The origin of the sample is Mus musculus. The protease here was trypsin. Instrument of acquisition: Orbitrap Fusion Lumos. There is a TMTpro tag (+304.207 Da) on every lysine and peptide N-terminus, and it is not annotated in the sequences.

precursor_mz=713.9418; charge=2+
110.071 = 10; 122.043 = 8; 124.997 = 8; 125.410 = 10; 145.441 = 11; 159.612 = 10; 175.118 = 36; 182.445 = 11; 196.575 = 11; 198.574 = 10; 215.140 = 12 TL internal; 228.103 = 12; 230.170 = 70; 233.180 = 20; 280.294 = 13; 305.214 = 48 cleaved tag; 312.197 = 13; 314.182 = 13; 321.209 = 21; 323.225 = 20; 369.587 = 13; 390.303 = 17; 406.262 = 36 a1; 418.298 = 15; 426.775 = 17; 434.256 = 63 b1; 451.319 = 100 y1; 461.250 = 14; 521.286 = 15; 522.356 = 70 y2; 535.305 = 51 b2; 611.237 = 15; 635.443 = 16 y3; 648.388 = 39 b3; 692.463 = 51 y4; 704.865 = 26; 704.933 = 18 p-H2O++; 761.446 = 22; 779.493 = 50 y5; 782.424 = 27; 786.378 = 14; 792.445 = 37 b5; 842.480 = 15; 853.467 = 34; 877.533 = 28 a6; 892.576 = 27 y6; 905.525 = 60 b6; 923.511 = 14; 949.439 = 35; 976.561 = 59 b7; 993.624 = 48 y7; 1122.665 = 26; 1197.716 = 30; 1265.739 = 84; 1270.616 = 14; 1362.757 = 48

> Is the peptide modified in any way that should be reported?
Modifications to report: none.

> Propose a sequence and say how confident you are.
ETLSGLAK [0.99]

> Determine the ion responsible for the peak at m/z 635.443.
The peak at m/z 635.443 is assigned to y3, which represents the last 3 residues (LAK), charge 1+.

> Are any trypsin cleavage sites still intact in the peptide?
No missed sites.

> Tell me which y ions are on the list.
y1, y2, y3, y4, y5, y6 and y7.